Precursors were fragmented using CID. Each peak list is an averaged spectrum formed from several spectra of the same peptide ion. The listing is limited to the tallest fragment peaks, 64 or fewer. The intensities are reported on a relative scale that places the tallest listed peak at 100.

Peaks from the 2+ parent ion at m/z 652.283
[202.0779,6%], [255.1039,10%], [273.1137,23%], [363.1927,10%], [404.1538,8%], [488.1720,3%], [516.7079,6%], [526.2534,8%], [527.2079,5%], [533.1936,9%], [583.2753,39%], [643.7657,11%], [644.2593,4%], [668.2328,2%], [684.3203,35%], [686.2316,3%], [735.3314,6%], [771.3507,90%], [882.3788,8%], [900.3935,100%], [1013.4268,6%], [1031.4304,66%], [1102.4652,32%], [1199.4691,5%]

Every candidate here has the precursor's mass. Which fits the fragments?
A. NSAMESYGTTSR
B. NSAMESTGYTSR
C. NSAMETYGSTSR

B

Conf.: 99%
Fragment ions:
m/z 202.0779: b2
m/z 255.1039: b3-H2O
m/z 273.1137: b3
m/z 363.1927: y3
m/z 404.1538: b4
m/z 526.2534: y4
m/z 533.1936: b5
m/z 583.2753: y5
m/z 643.7657: precursor-NH3^2
m/z 644.2593: precursor-NH3^2 M+1
m/z 684.3203: y6
m/z 771.3507: y7
m/z 882.3788: y8-H2O
m/z 900.3935: y8
m/z 1013.4268: y9-H2O
m/z 1031.4304: y9
m/z 1102.4652: y10